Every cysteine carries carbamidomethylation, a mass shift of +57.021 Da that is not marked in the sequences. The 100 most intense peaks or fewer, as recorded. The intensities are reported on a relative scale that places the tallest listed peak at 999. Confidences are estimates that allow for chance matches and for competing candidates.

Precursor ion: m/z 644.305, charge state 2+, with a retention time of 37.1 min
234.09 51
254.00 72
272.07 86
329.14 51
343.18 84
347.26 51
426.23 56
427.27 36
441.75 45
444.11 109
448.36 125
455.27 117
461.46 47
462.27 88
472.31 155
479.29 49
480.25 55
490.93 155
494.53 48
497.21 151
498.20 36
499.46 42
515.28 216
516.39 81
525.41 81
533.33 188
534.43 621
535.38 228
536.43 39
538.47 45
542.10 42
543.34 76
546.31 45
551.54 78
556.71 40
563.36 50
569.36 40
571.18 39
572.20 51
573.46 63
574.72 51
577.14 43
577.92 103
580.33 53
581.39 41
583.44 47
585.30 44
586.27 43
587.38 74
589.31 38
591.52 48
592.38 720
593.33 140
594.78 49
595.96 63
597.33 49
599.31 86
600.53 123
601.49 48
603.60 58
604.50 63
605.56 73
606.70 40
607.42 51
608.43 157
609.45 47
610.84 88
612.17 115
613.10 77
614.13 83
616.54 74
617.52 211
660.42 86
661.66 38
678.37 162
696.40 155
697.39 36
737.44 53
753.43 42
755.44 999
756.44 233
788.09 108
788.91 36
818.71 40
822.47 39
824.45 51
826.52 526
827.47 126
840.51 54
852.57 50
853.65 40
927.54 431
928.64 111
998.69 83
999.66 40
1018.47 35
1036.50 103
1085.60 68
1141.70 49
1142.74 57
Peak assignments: 272.07: b3-H2O; 343.18: b4-H2O; 347.26: y3; 448.36: y4; 462.27: b5; 490.93: y10-H2O++; 515.28: b6-H2O; 516.39: b6-H2O iso1; 533.33: b6; 534.43: y11-H2O++; 535.38: y5; 536.43: y5 iso1; 592.38: y6; 593.33: y6 iso1; 678.37: b7-H2O; 696.40: b7; 697.39: b7 iso1; 737.44: y7-H2O; 753.43: b8; 755.44: y7; 756.44: y7 iso1; 822.47: b9-H2O; 826.52: y8; 827.47: y8 iso1; 840.51: b9; 927.54: y9; 928.64: y9 iso1; 998.69: y10; 999.66: y10 iso1; 1036.50: b11-H2O; 1085.60: y11; 1141.70: b12
Best candidate: DSSATAYGSTISK
Reliability: secure, 99%
Next best: -
Mods: none | Molecular formula: C53H86N14O23 | Calculated monoisotopic mass: 1286.5990 Da | Explained intensity: 58% | Observed mass: 1286.595 Da | Peptide ends: one end was not made by the enzyme | Order taken from the database: D1-S2, I11-S12

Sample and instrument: The protease here was trypsin. The mass spectrometer used was LTQ Orbitrap Velos, with CID as the fragmentation method. The fragment scans are low resolution (about ±0.5 m/z).